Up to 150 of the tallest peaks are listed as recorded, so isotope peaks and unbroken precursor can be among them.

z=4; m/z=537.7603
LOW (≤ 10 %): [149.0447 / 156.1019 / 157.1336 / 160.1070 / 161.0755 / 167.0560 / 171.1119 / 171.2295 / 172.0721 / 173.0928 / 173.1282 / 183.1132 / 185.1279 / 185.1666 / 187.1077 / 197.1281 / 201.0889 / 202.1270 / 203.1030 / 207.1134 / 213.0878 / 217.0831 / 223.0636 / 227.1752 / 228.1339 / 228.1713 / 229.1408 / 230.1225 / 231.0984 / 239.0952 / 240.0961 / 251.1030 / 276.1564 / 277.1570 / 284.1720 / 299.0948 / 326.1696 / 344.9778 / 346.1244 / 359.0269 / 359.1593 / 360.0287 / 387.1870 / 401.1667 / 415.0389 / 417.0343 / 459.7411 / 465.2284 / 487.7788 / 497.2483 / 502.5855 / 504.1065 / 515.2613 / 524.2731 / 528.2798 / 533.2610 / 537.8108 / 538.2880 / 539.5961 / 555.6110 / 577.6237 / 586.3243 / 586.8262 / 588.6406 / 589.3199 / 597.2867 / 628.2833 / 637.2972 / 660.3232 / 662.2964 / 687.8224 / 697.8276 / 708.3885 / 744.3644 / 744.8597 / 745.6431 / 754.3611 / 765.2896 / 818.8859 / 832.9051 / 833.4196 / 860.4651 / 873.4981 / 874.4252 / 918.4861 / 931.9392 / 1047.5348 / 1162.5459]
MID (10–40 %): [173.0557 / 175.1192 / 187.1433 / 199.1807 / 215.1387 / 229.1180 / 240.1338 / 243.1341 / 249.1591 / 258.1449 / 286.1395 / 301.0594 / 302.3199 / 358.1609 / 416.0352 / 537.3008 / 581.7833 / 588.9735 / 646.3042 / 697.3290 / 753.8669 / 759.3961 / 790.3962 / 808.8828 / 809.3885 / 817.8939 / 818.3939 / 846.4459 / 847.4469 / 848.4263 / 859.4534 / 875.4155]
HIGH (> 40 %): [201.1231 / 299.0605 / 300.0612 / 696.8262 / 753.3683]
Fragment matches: 276.1564 is y2 +EK, 203.1030 is y3++ +E, 533.2610 is y4 +Q, 662.2964 is y5 +E, 790.3962 is y6 +K, 918.4861 is y7 +K, 459.7411 is y7++, 1047.5348 is y8 +E, 524.2731 is y8++, 1162.5459 is y9 +D, 581.7833 is y9++, 646.3042 is y10++ +E, 696.8262 is y11++ +T, 753.3683 is y12++ +L, 502.5855 is y12+++, 817.8939 is y13++ +E, 874.4252 is y14++ +L, 931.9392 is y15++ +D, 173.0557 is b2 +DG, 286.1395 is b3 +I, 401.1667 is b4 +D, 387.1870 is y3-H2O, 515.2613 is y8-H2O++, 637.2972 is y10-H2O++, 687.8224 is y11-H2O++, 744.3644 is y12-H2O++, 808.8828 is y13-H2O++, 258.1449 is a3, 346.1244 is int(TED), 358.1609 is int(DLE), 277.1570 is y2 M+1, 697.3290 is y11++ M+1, 697.8276 is y11++ M+2, 744.8597 is y12-H2O++ M+1, 753.8669 is y12++ M+1, 809.3885 is y13-H2O++ M+1, 818.3939 is y13++ M+1
Sequence: DGIDLELTEDEKKEQEEK (confidence 0.99)
Elemental formula: C89H146N22O39; Matched intensity: 33%; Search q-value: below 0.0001; Neutral mass: 2147.012 Da; Residues whose order the peaks leave open: D1-G2, E17-K18

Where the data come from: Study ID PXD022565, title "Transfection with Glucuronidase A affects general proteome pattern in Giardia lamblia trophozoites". The biological material was derived from Giardia duodenalis assemblage B. Recorded for this sample: strain: WBC6; material: trophozoites; genotype: wild type (untransfected); medium: modified TYI-S-33. Protease: trypsin. Instrument: Q Exactive HF (fragmentation by HCD).